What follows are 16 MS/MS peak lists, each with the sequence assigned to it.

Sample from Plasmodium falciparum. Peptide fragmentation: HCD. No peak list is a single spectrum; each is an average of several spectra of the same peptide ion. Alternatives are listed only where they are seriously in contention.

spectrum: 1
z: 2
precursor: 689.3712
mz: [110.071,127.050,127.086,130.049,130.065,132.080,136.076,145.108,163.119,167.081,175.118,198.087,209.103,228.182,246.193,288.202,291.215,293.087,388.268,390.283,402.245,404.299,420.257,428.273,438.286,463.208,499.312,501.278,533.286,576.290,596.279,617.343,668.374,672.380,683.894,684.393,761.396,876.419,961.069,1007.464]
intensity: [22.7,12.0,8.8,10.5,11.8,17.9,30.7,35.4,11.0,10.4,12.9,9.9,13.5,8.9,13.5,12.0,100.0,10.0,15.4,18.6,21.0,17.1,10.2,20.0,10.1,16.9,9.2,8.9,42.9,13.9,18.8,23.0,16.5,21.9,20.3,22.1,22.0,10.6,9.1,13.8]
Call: (+144.10)-LLMDLDINMR - very high
What each peak is: 145.11 -> cleaved tag, 175.12 -> y1, 533.29 -> y4, 617.34 -> b4, 761.40 -> y6, 876.42 -> y7, 1007.46 -> y8

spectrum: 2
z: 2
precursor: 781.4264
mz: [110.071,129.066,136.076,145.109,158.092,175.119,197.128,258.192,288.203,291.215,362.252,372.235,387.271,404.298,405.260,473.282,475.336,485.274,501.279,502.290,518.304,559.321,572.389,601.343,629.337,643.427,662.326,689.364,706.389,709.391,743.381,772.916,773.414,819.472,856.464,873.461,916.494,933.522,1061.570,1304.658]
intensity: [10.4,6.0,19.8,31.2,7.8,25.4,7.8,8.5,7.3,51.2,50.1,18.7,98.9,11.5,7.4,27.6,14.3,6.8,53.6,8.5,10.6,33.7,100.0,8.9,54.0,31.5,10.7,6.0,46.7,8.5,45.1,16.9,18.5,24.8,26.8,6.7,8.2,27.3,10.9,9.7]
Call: (+144.10)-INEQNIFGDVLR - very high
What each peak is: 145.11 -> cleaved tag, 158.09 -> y1-NH3, 175.12 -> y1, 258.19 -> b1, 288.20 -> y2, 372.24 -> b2, 387.27 -> y3, 473.28 -> a3, 485.27 -> y4-NH3, 501.28 -> b3, 502.29 -> b3 isotope, 559.32 -> y5, 601.34 -> a4, 629.34 -> b4, 689.36 -> y6-NH3, 706.39 -> y6, 743.38 -> b5, 772.92 -> precursor-NH3(2+), 773.41 -> precursor-NH3(2+) isotope, 819.47 -> y7, 856.46 -> b6, 916.49 -> y8-NH3, 933.52 -> y8, 1061.57 -> y9, 1304.66 -> y11

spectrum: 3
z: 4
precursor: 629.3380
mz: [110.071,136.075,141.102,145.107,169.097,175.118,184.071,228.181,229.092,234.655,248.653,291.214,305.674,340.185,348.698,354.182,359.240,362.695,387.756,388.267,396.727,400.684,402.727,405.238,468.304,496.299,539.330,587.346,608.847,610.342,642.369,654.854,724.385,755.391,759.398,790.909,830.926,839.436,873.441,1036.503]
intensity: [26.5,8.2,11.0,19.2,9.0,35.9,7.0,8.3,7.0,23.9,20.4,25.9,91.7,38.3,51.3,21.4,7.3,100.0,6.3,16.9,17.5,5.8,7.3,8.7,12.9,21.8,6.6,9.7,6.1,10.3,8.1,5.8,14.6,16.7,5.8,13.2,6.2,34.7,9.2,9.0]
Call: (+144.10)-LTHNNIPASNK(+144.10)YNEGGVLER - very high
What each peak is: 110.07 -> imm(H), 136.08 -> imm(Y), 141.10 -> int(PA-CO), 145.11 -> cleaved tag, 169.10 -> int(PA), 175.12 -> y1, 229.09 -> int(NN), 248.65 -> b3(2+), 305.67 -> b4(2+), 354.18 -> b5-NH3(2+), 359.24 -> b2, 362.70 -> b5(2+), 468.30 -> a3, 496.30 -> b3, 610.34 -> b4, 642.37 -> int(PASNK(+144.10)), 654.85 -> y10(2+), 724.39 -> b5, 755.39 -> y12(2+), 759.40 -> y7, 790.91 -> y13(2+), 830.93 -> y14-NH3(2+), 839.44 -> y14(2+), 873.44 -> y8, 1036.50 -> y9

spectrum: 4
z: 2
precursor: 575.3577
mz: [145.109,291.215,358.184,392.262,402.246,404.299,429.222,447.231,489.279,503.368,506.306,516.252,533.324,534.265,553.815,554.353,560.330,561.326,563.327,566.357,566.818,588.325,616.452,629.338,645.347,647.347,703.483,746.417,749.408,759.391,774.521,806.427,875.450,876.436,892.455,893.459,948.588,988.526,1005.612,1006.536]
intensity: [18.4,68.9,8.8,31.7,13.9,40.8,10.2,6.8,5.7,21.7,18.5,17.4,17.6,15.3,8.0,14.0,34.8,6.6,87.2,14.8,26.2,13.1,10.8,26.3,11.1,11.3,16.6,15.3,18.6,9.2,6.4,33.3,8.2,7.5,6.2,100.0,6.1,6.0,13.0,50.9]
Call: (+144.10)-GSSASLVLK(+144.10) - very high
What each peak is: 145.11 -> cleaved tag, 291.22 -> y1, 358.18 -> b3-H2O, 404.30 -> y2, 429.22 -> b4-H2O, 447.23 -> b4, 503.37 -> y3, 516.25 -> b5-H2O, 534.27 -> b5, 566.36 -> precursor-H2O(2+), 616.45 -> y4, 629.34 -> b6-H2O, 647.35 -> b6, 703.48 -> y5, 746.42 -> b7, 774.52 -> y6, 948.59 -> y8

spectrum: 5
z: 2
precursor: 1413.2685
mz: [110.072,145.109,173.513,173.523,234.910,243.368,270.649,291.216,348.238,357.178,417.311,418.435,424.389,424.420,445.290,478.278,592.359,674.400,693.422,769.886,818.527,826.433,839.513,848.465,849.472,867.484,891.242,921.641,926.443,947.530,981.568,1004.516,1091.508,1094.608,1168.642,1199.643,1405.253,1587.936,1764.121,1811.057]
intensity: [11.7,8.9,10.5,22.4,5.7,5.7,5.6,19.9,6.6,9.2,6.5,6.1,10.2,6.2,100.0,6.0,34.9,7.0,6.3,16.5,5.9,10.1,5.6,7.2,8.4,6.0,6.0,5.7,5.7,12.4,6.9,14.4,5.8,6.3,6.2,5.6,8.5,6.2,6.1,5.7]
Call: (+144.10)-K(+144.10)FESSINEEGELIQDIIFPGK(+144.10) - very high
What each peak is: 145.11 -> cleaved tag, 291.22 -> y1, 348.24 -> y2, 357.18 -> int(INE), 417.31 -> b1, 445.29 -> y3, 592.36 -> y4, 693.42 -> b3, 769.89 -> b11(2+), 818.53 -> y6, 826.43 -> b12(2+), 849.47 -> b5-H2O, 867.48 -> b5, 1004.52 -> b15(2+), 1094.61 -> b7

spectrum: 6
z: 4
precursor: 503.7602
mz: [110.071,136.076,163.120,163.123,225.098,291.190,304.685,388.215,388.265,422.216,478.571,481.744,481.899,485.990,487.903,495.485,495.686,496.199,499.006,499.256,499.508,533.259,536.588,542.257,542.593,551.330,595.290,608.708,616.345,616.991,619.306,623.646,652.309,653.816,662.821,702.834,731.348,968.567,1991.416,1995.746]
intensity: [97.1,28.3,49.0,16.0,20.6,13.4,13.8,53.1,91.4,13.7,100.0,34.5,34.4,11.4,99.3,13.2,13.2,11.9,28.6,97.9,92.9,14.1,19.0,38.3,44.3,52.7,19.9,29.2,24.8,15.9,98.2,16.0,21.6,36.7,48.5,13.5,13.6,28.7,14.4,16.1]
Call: (+144.10)-GVLGHTNNANDSHYPK(+144.10) - high
What each peak is: 110.07 -> imm(H), 136.08 -> imm(Y), 225.10 -> int(SH), 304.69 -> b5(2+), 388.22 -> y5(2+), 388.27 -> y2, 487.90 -> b13(3+), 499.26 -> precursor-H2O(4+), 499.51 -> precursor-NH3(4+), 542.26 -> b14(3+), 542.59 -> b14(3+) isotope, 551.33 -> y3, 595.29 -> y9(2+), 619.31 -> b11(2+), 652.31 -> y10(2+), 653.82 -> b12-H2O(2+), 662.82 -> b12(2+), 702.83 -> y11(2+), 731.35 -> b13(2+)

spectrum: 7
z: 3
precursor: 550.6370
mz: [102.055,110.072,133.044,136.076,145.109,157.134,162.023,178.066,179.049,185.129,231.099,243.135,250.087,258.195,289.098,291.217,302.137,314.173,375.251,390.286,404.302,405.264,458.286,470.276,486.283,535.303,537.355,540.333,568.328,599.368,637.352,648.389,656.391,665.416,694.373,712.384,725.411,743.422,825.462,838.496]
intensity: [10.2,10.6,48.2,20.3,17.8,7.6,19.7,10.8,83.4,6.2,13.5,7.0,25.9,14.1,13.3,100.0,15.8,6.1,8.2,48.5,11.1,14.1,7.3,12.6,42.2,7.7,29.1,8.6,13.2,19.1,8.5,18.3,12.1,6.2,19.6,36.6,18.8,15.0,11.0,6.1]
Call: (+144.10)-LFYSGIC(+57.02)QFVK(+144.10) - very high
What each peak is: 133.04 -> imm(C(cam)), 136.08 -> imm(Y), 145.11 -> cleaved tag, 258.20 -> b1, 289.10 -> int(C(+57.02)Q), 291.22 -> y1, 390.29 -> y2, 405.26 -> b2, 537.36 -> y3, 540.33 -> a3, 568.33 -> b3, 637.35 -> b4-H2O, 648.39 -> y4-NH3, 665.42 -> y4, 694.37 -> b5-H2O, 712.38 -> b5, 825.46 -> b6

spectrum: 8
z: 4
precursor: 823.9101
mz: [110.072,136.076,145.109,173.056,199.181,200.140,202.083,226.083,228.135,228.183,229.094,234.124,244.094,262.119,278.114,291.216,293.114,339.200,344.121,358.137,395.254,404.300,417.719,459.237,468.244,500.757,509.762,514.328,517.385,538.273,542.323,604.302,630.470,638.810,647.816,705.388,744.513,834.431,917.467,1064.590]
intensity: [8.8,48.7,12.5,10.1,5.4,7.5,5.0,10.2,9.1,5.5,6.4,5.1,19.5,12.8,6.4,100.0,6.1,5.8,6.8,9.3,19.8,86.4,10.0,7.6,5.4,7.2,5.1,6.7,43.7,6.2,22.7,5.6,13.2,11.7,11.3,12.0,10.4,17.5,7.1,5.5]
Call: (+144.10)-LHFYETTGNSLNENMYNNDFNLLLK(+144.10) - very high
What each peak is: 110.07 -> imm(H), 136.08 -> imm(Y), 145.11 -> cleaved tag, 200.14 -> int(LN-CO), 202.08 -> int(NS), 226.08 -> int(NE-H2O), 228.14 -> int(LN), 229.09 -> int(NN), 234.12 -> int(FN-CO), 244.09 -> int(NE), 262.12 -> int(FN), 278.11 -> int(YN), 291.22 -> y1, 293.11 -> int(YE), 344.12 -> int(NND), 358.14 -> int(NEN), 395.25 -> b2, 404.30 -> y2, 417.72 -> b5(2+), 459.24 -> b6-H2O(2+), 468.24 -> b6(2+), 509.76 -> b7-H2O(2+), 514.33 -> a3, 517.39 -> y3, 538.27 -> b8-H2O(2+), 542.32 -> b3, 604.30 -> b9(2+), 630.47 -> y4, 638.81 -> b10-H2O(2+), 647.82 -> b10(2+), 705.39 -> b4, 744.51 -> y5, 834.43 -> b5, 917.47 -> b6-H2O

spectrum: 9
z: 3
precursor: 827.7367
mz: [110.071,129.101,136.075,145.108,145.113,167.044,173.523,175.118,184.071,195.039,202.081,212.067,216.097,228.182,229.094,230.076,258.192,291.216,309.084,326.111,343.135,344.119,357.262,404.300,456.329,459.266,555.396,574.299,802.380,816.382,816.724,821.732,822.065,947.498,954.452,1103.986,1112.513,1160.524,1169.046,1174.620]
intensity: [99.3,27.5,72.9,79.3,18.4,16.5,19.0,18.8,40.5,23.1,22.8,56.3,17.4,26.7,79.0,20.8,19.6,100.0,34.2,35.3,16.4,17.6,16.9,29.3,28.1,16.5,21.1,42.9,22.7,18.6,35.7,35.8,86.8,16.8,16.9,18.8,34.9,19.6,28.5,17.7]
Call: (+144.10)-ISNDNNNNNYNLNEQERK(+144.10) - high
What each peak is: 136.08 -> imm(Y), 145.11 -> cleaved tag, 258.19 -> b1, 291.22 -> y1, 343.14 -> int(NNN), 344.12 -> int(NDN), 459.27 -> b3, 574.30 -> b4, 802.38 -> b6, 821.73 -> precursor-H2O(3+), 822.07 -> precursor-NH3(3+), 947.50 -> y6, 954.45 -> y14(2+), 1103.99 -> y17-NH3(2+), 1112.51 -> y17(2+), 1174.62 -> y8

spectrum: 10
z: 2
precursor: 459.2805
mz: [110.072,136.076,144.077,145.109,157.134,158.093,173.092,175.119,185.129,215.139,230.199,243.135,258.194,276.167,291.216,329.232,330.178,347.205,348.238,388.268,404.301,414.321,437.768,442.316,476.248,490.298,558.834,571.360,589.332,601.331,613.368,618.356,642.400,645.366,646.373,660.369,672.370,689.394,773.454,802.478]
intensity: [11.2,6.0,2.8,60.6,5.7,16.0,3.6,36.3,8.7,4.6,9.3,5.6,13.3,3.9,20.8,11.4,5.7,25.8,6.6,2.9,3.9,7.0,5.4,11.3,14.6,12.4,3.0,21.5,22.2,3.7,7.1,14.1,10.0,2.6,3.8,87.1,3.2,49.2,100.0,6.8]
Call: (+144.10)-LALEATR - very high
What each peak is: 145.11 -> cleaved tag, 157.13 -> int(AL-CO), 158.09 -> y1-NH3, 173.09 -> int(AT), 175.12 -> y1, 185.13 -> int(AL), 215.14 -> int(LE-CO), 230.20 -> a1, 243.14 -> int(LE), 258.19 -> b1, 276.17 -> y2, 329.23 -> b2, 330.18 -> y3-NH3, 347.21 -> y3, 414.32 -> a3, 442.32 -> b3, 476.25 -> y4, 571.36 -> b4, 589.33 -> y5, 642.40 -> b5, 660.37 -> y6

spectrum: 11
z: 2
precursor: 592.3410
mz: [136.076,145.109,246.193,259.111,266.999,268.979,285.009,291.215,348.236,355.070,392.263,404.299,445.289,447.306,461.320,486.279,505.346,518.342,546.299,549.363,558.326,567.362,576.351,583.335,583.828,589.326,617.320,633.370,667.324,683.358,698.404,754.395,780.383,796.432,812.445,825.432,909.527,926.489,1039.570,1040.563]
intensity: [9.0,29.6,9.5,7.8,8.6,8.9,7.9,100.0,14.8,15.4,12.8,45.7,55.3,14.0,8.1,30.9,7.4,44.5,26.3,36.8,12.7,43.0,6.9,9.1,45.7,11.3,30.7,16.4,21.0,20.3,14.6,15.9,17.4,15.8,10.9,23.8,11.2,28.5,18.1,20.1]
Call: (+144.10)-INNMYIK(+144.10) - very high
What each peak is: 136.08 -> imm(Y), 145.11 -> cleaved tag, 291.22 -> y1, 404.30 -> y2, 486.28 -> b3, 567.36 -> y3, 583.34 -> precursor-H2O(2+), 583.83 -> precursor-NH3(2+), 589.33 -> a4, 617.32 -> b4, 698.40 -> y4, 780.38 -> b5, 812.45 -> y5, 926.49 -> y6

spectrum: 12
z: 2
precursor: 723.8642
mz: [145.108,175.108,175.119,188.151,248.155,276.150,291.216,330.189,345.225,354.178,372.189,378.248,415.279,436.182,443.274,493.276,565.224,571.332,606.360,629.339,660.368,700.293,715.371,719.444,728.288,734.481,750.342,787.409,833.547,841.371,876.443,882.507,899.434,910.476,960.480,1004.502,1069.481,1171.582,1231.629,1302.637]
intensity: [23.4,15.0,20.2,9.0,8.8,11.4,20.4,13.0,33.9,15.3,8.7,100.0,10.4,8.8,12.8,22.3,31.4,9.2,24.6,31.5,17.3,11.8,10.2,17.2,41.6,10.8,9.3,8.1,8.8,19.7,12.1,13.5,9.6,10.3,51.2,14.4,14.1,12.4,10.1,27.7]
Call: (+144.10)-MC(+57.02)EYIIDSK(+144.10) - very high
What each peak is: 145.11 -> cleaved tag, 248.16 -> a1, 276.15 -> b1, 291.22 -> y1, 378.25 -> y2, 436.18 -> b2, 493.28 -> y3, 565.22 -> b3, 606.36 -> y4, 700.29 -> a4, 719.44 -> y5, 728.29 -> b4, 841.37 -> b5, 882.51 -> y6, 1069.48 -> b7, 1171.58 -> y8

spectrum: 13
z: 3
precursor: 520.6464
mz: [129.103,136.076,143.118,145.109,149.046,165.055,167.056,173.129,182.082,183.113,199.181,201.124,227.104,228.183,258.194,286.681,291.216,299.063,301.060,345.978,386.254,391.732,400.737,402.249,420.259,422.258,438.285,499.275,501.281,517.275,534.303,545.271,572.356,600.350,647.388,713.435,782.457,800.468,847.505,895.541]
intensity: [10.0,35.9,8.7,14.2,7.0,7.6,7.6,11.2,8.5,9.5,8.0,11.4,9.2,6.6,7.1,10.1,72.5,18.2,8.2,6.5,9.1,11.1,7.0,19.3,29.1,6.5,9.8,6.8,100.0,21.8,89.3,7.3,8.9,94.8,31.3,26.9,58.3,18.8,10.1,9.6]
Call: (+144.10)-LQDVISLINEK(+144.10) - very high
What each peak is: 145.11 -> cleaved tag, 173.13 -> int(IS-CO), 183.11 -> int(IS-H2O), 201.12 -> int(IS), 258.19 -> b1, 291.22 -> y1, 386.25 -> b2, 402.25 -> y2-H2O, 420.26 -> y2, 501.28 -> b3, 517.28 -> y3-NH3, 534.30 -> y3, 572.36 -> a4, 600.35 -> b4, 647.39 -> y4, 713.44 -> b5, 782.46 -> b6-H2O, 800.47 -> b6, 847.51 -> y6, 895.54 -> b7-H2O

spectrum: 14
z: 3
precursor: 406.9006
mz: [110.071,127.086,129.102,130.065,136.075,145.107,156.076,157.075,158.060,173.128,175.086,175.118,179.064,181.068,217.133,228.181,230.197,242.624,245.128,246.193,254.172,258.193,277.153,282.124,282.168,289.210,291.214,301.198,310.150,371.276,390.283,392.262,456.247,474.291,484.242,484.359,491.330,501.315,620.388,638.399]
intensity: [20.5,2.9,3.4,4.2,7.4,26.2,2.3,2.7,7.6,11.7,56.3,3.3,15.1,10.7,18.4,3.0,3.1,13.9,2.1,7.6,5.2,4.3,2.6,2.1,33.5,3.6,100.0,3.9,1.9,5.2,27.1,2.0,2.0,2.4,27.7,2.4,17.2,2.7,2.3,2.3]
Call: (+144.10)-HW(+15.99)PFTVK(+144.10) - very high
What each peak is: 110.07 -> imm(H), 145.11 -> cleaved tag, 217.13 -> int(PF-CO), 242.62 -> b2(2+), 245.13 -> int(PF), 254.17 -> a1, 282.17 -> b1, 291.21 -> y1, 390.28 -> y2, 456.25 -> a2, 484.24 -> b2, 491.33 -> y3, 620.39 -> y4-H2O, 638.40 -> y4

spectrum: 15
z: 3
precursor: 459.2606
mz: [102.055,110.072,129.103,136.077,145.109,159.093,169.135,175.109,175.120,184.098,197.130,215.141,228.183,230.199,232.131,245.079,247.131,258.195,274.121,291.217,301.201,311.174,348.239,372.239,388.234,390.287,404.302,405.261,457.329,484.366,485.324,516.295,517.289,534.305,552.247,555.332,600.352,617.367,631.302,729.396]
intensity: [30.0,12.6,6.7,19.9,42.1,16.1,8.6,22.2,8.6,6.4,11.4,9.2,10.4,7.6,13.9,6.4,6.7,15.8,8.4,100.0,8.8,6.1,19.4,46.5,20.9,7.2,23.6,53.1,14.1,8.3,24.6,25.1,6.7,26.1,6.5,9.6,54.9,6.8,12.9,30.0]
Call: (+144.10)-INIDELENK(+144.10) - very high
What each peak is: 102.06 -> imm(E), 145.11 -> cleaved tag, 230.20 -> a1, 245.08 -> int(DE), 258.20 -> b1, 291.22 -> y1, 372.24 -> b2, 388.23 -> y2-NH3, 405.26 -> y2, 457.33 -> a3, 485.32 -> b3, 516.30 -> y3-H2O, 534.31 -> y3, 600.35 -> b4, 729.40 -> b5

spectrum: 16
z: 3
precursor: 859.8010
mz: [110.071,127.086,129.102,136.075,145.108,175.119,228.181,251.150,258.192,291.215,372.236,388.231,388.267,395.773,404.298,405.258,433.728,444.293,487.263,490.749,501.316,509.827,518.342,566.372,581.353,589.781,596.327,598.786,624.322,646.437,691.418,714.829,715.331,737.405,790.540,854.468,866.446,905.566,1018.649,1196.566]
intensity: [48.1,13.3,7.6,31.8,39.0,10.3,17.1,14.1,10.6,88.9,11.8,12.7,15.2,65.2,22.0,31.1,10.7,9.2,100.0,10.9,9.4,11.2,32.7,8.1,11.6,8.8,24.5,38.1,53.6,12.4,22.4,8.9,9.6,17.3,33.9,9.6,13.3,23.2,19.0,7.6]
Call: (+144.10)-LNDHLENTDYSLLDK(+144.10)LNK(+144.10) - very high
What each peak is: 110.07 -> imm(H), 136.08 -> imm(Y), 145.11 -> cleaved tag, 251.15 -> int(HL), 258.19 -> b1, 291.22 -> y1, 372.24 -> b2, 388.23 -> y2-NH3, 395.77 -> y4(2+), 405.26 -> y2, 433.73 -> b6(2+), 487.26 -> b3, 490.75 -> b7(2+), 501.32 -> y3-NH3, 509.83 -> y6(2+), 518.34 -> y3, 566.37 -> y7(2+), 589.78 -> b9-H2O(2+), 596.33 -> a4, 598.79 -> b9(2+), 624.32 -> b4, 691.42 -> y9(2+), 714.83 -> b11-H2O(2+), 715.33 -> b11-H2O(2+) isotope, 737.41 -> b5, 790.54 -> y4, 866.45 -> b6, 905.57 -> y5, 1018.65 -> y6, 1196.57 -> b9